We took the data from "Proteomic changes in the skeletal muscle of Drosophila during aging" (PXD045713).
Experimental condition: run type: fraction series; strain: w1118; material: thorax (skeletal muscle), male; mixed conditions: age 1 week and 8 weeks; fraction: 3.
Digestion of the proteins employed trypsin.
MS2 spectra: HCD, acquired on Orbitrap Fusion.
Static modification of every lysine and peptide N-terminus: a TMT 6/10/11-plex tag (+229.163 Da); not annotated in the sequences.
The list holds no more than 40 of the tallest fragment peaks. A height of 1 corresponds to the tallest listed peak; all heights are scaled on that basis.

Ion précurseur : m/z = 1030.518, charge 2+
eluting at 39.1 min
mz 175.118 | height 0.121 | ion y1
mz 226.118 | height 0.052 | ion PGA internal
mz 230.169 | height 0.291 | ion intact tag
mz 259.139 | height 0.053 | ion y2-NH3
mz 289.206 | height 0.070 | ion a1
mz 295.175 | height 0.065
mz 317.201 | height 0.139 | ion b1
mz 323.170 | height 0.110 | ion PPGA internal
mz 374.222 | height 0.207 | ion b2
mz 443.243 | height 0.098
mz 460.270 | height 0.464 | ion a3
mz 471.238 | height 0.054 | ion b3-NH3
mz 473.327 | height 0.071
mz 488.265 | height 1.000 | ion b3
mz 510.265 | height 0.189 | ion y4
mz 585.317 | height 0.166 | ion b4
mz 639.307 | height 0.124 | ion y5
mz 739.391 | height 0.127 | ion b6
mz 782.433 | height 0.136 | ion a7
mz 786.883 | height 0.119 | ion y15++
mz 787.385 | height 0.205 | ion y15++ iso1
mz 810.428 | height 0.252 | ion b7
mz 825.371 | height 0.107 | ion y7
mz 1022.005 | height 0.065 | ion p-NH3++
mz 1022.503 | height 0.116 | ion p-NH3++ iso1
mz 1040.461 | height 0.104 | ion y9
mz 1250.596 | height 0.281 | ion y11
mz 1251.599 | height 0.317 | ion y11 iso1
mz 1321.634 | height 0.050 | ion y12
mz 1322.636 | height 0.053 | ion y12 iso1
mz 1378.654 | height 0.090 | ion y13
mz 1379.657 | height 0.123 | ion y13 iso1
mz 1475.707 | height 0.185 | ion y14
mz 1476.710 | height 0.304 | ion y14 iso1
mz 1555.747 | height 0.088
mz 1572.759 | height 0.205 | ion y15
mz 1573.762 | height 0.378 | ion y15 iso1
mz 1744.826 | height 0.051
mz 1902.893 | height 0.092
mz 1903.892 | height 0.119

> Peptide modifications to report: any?
No, there is none to report.

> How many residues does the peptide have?
18 residues.

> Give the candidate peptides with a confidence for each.
SGNPPGAPLSQGEEAYTR
Estimated probability: 99%
Other contenders: n/a

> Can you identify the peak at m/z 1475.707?
m/z 1475.707 represents y14, namely the last 14 residues (PGAPLSQGEEAYTR), charge 1+.

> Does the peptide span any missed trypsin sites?
No, none.